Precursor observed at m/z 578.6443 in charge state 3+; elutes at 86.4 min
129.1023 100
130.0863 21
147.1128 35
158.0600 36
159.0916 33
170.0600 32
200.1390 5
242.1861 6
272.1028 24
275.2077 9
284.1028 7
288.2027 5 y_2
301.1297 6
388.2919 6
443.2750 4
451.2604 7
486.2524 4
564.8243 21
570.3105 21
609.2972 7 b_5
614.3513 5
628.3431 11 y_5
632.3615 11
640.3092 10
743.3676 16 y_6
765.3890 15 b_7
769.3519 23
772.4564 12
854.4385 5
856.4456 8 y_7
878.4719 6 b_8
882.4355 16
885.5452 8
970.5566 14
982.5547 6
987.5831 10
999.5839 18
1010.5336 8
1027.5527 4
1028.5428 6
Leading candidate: HQLTEVGLLDNPELR, strong, 90%
Modifications: none
Chemical formula: C75H124N22O25
Monoisotopic mass: 1732.9108 Da
Error: +0.2 ppm
Cleavages seen: 6 of 14
Protein match: F-box only protein 22 (FBXO22, Q8NEZ5)
Residues: 204-218
Order not shown by the fragments: H1-E5, V6-G7, N11-E13, L14-R15

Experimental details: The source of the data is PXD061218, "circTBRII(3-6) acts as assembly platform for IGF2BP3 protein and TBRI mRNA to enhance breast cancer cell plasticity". Organism(s): Homo sapiens. Experimental condition: strain: MDA-MB-231; material: cell lysate; extract: RNA pull-down with biotinylated antisense probe, on-bead tryptic digest. Enzyme: trypsin. The instrument in this experiment was Orbitrap Exploris 480; ions were fragmented by HCD.